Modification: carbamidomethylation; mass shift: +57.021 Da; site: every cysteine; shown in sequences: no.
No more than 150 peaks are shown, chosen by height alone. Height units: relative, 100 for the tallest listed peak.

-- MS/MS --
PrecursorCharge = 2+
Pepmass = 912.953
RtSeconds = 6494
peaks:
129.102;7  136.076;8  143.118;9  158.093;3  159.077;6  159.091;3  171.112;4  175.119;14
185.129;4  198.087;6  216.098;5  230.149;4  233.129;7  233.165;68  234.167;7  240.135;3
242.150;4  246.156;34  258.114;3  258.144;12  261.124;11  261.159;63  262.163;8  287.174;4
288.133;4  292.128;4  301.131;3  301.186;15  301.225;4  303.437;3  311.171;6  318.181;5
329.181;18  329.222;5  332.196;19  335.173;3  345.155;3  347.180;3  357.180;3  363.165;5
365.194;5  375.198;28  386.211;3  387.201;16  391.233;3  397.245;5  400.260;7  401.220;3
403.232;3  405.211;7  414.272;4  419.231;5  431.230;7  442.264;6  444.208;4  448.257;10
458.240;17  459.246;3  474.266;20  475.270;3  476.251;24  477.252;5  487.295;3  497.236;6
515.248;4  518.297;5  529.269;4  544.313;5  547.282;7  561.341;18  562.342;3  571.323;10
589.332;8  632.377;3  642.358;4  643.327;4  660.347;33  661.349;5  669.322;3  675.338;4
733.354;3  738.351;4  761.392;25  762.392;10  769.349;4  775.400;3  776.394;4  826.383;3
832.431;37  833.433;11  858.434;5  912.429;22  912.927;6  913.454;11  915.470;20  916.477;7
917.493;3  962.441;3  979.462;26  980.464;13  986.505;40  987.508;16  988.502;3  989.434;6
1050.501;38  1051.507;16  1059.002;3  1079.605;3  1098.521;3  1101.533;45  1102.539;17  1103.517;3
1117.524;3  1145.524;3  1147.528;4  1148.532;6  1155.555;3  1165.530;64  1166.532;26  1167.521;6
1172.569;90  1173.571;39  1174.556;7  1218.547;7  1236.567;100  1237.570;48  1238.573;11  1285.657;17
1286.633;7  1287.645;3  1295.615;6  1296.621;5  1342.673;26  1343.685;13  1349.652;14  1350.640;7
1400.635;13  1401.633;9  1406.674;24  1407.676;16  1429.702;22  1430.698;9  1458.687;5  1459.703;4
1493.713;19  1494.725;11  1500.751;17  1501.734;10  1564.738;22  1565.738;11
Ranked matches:
1. FLASGIADAM(ox)ATWVEAR, probability 99%
Modifications: oxidation on M10
Intensity explained: 79%
Bonds covered: 15 of 16
Protein: Glycerol dehydrogenase (gldA, A0ABM5LTC0)
Organism: Bacillus atrophaeus
Measured neutral mass: 1823.891 Da
Order not fixed by the main ion series: F1-L2
Fragment matches:
internal-GI-CO 143.118
y(1)-NH3 158.093
internal-AS 159.077
imm. W 159.091
internal-GI 171.112
y(1) 175.119
internal-LA 185.129
internal-ASG-H2O 198.087
internal-ASG 216.098
a(2) 233.165
a(2) isotope 234.167
internal-SGI-H2O 240.135
internal-GIA 242.150
y(2) 246.156
internal-SGI 258.144
b(2) 261.159
b(2) isotope 262.163
internal-TW 288.133
internal-LASG 329.181
b(3) 332.196
y(3) 375.198
internal-TWV 387.201
a(4) 391.233
b(4)-H2O 401.220
b(4) 419.231
a(5) 448.257
b(5)-H2O 458.240
b(5)-H2O isotope 459.246
y(4) 474.266
y(4) isotope 475.270
b(5) 476.251
b(5) isotope 477.252
a(6) 561.341
a(6) isotope 562.342
b(6)-H2O 571.323
b(6) 589.332
b(7)-H2O 642.358
y(5) 660.347
y(5) isotope 661.349
y(14)-H2O 2+ 738.351
y(6) 761.392
y(6) isotope 762.392
b(8) 775.400
y(7) 832.431
y(7) isotope 833.433
y(8)-CH4SO 915.470
y(8)-CH4SO isotope 916.477
y(8)-NH3 962.441
y(8) 979.462
y(8) isotope 980.464
y(9)-CH4SO 986.505
y(9)-CH4SO isotope 987.508
y(9) 1050.501
y(9) isotope 1051.507
y(10)-CH4SO 1101.533
y(10)-CH4SO isotope 1102.539
y(10) 1165.530
y(10) isotope 1166.532
y(11)-CH4SO 1172.569
y(11)-CH4SO isotope 1173.571
y(11)-H2O 1218.547
y(11) 1236.567
y(11) isotope 1237.570
y(11) 2nd isotope 1238.573
y(12)-CH4SO 1285.657
y(13)-CH4SO 1342.673
y(13)-CH4SO isotope 1343.685
y(12) 1349.652
y(13) 1406.674
y(13) isotope 1407.676
y(14)-CH4SO 1429.702
y(14)-CH4SO isotope 1430.698
y(14) 1493.713
y(14) isotope 1494.725
y(15)-CH4SO 1500.751
y(15) 1564.738
y(15) isotope 1565.738

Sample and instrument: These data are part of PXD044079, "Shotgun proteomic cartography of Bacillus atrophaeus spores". The sample was taken from Bacillus atrophaeus ATCC 9372. Protease for the digest: trypsin. Measurements were performed with Q Exactive HF as the instrument.